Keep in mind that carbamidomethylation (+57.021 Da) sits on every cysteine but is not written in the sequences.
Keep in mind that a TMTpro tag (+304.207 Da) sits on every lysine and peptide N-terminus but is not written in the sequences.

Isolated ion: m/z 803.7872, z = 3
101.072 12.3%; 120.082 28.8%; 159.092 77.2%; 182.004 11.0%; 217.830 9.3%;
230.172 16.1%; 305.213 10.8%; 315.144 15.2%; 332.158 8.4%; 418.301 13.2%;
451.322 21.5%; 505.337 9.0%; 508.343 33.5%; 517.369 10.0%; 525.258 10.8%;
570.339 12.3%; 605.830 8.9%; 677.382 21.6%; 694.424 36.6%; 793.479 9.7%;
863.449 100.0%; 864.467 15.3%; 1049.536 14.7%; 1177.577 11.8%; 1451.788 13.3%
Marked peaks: y1 +K (451.322); y2 +G (508.343); y3 +W (694.424); b4 (677.382); b6 +GE (863.449); b7 +W (1049.536); b8 +Q (1177.577); internal-WQ (315.144); imm. Q (101.072); imm. W (159.092)
Shortlist:
  GLSDGEWQLVLNVWGK (0.98)
Formula: C99[13C]14H175N23[15N]4O30
Calculated monoisotopic mass: 2408.3349 Da
Protein's organism: Mus musculus
Precursor neutral mass: 2408.340 Da

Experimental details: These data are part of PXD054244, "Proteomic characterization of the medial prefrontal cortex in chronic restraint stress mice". Sample source (organism): Mus musculus. Experimental condition: material: medial prefrontal cortex. Proteins were digested with trypsin. Acquisition was done on Orbitrap Fusion Lumos.